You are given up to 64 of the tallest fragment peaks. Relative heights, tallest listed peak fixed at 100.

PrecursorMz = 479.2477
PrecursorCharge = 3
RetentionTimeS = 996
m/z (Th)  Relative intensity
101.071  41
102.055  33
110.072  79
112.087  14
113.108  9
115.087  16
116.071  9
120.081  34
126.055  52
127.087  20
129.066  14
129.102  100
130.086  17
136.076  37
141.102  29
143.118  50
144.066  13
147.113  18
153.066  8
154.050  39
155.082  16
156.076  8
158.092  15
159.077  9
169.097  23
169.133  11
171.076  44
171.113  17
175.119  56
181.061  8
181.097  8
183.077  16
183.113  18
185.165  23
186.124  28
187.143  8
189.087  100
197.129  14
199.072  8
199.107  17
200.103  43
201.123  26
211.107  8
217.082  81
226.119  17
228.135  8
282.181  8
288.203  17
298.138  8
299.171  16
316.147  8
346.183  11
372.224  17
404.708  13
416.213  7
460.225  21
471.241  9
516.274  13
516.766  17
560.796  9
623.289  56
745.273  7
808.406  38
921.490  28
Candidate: SEVAQIK(+57.02)YNGNR (0.90)
PTMs: carbamidomethylation on K7 | Theoretical neutral mass: 1434.7215 Da | Mass error: -0.2 ppm | Share of listed intensity explained: 39% | Bonds covered: 8 of 11 | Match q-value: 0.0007 | Stretches of unproven order: S1-E2, A4-Q5, G10-N11
Interpreted peaks: y1 +R at 175.119, y3 +GN at 346.183, y4 +N at 460.225, y5 +Y at 623.289, y6 +K(+57.02) at 808.406, y6++ at 404.708, y7 +I at 921.490, y9++ +AQ at 560.796, b2 +SE at 217.082, b3 +V at 316.147, y1-NH3 at 158.092, y8-NH3++ at 516.766, b2-H2O at 199.072, b3-H2O at 298.138, a2 at 189.087, internal VAQ at 299.171, Imm-Q at 101.071, Imm-E at 102.055, Imm-R-NH3 at 112.087, Imm-Y at 136.076

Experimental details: The peptides result from digestion with trypsin. Tandem mass spectra were obtained by HCD.